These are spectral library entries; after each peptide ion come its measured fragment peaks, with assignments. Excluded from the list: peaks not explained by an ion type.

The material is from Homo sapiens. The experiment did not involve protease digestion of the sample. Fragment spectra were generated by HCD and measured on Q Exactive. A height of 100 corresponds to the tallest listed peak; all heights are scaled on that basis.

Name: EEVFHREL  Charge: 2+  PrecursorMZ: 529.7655
701.372   100 (y_5+)
520.761   78 (parent-H2O++)
554.304   73 (y_4+)
259.092   58 (b_2+)
800.440   54 (y_6+)
120.081   34 (imm. F)
231.097   33 (a_2+)
417.245   31 (y_3+)
351.190   28 (y_5++)
464.219   27 (b_7++)
400.724   23 (y_6++)
241.082   21 (b_2-H2O+)
277.656   19 (y_4++)
358.161   11 (b_3+)
340.150   11 (b_3-H2O+)
465.245   10 (y_7++)
455.214   10 (b_7-H2O++)
132.102   9 (y_1+)
390.693   8 (b_6-H2O++)
456.240   7 (y_7-H2O++)
929.483   5 (y_7+)
243.134   5 (y_2-H2O+)
399.698   4 (b_6++)
285.134   3 (int(FH))
684.345   3 (y_5-NH3+)
Est. probability: 99%

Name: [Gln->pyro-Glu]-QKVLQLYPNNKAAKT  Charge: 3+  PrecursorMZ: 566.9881
843.466   100 (y_8+)
422.237   77 (y_8++)
693.428   51 (b_6+)
240.134   49 (b_2+)
339.202   38 (b_3+)
580.343   34 (b_5+)
452.287   29 (b_4+)
503.768   27 (y_9++)
596.315   25 (int(PNNKAA))
826.435   24 (y_8-NH3+)
321.191   21 (b_3-H2O+)
454.240   20 (int(PNNK))
1006.529   20 (y_9+)
222.123   20 (b_2-H2O+)
563.320   18 (b_5-NH3+)
856.490   15 (b_7+)
561.316   15 (parent-NH3+++)
676.402   14 (b_6-NH3+)
424.292   13 (a_4+)
560.311   11 (y_10++)
746.411   11 (y_7+)
341.217   10 (int(VLQ))
Est. probability: 99%

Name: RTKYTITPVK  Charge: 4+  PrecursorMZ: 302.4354
129.102   100 (y_1-H2O+)
147.113   50 (y_1+)
343.234   50 (y_3+)
321.198   44 (y_6-NH3++)
136.075   30 (imm. Y)
130.086   28 (y_1-NH3+)
246.181   26 (y_2+)
172.120   23 (y_3++)
373.221   17 (b_6-H2O++)
632.351   16 (b_5-H2O+)
549.313   15 (b_4+)
266.154   14 (b_4-H2O++)
325.684   14 (b_5++)
316.679   12 (b_5-H2O++)
521.320   11 (a_4+)
506.295   9 (int(KYTI))
650.361   8 (b_5+)
386.251   7 (b_3+)
Est. probability: 99%

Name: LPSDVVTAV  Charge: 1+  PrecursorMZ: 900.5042
512.271   100 (b_5+)
399.187   85 (int(PSDV))
498.255   84 (int(PSDVV))
611.339   79 (b_6+)
484.276   65 (a_5+)
413.203   48 (b_4+)
300.119   47 (int(PSD))
583.345   45 (a_6+)
694.377   30 (b_7-H2O+)
712.387   27 (b_7+)
783.425   27 (b_8+)
599.302   17 (int(PSDVVT))
765.414   17 (b_8-H2O+)
882.487   15 (parent-H2O+)
211.144   12 (b_2+)
494.260   11 (b_5-H2O+)
755.430   10 (a_8+)
183.149   10 (a_2+)
787.420   8 (y_8+)
593.328   8 (b_6-H2O+)
282.108   7 (int(PSD-H2O))
395.192   6 (b_4-H2O+)
302.133   6 (int(SDV))
298.176   6 (b_3+)
371.228   6 (y_4-H2O+)
314.170   5 (int(DVV))
769.411   5 (y_8-H2O+)
Est. probability: 99%